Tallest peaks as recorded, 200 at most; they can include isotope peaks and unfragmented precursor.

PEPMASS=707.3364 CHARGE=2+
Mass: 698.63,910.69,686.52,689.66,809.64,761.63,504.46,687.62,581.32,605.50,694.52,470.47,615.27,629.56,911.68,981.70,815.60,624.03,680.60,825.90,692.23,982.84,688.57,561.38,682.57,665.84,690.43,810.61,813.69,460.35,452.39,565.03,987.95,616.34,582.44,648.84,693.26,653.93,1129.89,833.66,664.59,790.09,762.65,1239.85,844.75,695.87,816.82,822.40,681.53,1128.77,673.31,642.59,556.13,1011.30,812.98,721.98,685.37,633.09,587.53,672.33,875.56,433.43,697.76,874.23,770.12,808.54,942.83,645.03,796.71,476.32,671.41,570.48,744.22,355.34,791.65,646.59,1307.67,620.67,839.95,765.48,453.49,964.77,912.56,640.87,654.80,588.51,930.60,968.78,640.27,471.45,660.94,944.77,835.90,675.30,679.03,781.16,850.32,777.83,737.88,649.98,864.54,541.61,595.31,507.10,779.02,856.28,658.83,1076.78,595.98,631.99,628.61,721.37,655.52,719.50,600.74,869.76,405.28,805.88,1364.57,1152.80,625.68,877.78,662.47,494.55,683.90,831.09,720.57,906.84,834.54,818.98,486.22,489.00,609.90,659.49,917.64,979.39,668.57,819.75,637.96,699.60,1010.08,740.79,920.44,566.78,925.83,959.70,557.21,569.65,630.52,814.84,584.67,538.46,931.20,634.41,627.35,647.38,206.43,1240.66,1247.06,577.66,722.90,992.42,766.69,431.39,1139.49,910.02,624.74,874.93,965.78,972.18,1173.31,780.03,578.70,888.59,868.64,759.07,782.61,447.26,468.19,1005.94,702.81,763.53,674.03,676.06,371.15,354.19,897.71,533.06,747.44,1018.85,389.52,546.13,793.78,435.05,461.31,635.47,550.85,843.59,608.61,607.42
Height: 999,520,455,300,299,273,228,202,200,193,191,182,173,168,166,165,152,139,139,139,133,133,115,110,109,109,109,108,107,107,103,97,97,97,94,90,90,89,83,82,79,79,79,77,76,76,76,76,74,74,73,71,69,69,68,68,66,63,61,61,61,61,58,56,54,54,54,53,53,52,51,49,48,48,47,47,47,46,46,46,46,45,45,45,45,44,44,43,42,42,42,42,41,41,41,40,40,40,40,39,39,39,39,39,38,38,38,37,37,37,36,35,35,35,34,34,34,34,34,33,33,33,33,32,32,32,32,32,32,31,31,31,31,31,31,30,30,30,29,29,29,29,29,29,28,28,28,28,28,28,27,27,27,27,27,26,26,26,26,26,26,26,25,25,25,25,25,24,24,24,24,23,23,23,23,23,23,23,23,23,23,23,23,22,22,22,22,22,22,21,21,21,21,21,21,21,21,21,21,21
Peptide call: GVEFATVEENYR
Assignment confidence: 0.99
Next best: none
PTMs: none; Calculated mass: 1412.6572 Da; Precursor error: +0.7 ppm; Intensity explained: 34%; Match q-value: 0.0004; Source protein: glutathione transferase (SELMODRAFT_129344, D8T0R4); Protein positions: 26-37; Measured neutral mass: 1412.658 Da; Order taken from the database: G1-V2, V7-E8, Y11-R12
Peak labels: 433.43 is b4 | 452.39 is y3 | 504.46 is b5 | 565.03 is y9^2+ | 581.32 is y4 | 582.44 is y4 isotope | 605.50 is b6 | 629.56 is y10^2+ | 686.52 is b7-H2O | 687.62 is b7-H2O isotope | 698.63 is parent-H2O^2+ | 809.64 is y6 | 810.61 is y6 isotope | 815.60 is b8-H2O | 833.66 is b8 | 834.54 is b8 isotope | 910.69 is y7 | 911.68 is y7 isotope | 981.70 is y8 | 982.84 is y8 isotope | 1076.78 is b10 | 1128.77 is y9

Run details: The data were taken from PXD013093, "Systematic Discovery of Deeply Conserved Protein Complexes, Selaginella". The sample derives from Selaginella moellendorffii. Sample details: run type: fraction series; material: green tissue; extract: native protein extract, size exclusion chromatography; fraction: SEC fraction 33. Peptides were generated by digestion with trypsin. Data were collected on Orbitrap Fusion Lumos. The fragment scans are low resolution (about ±0.5 m/z).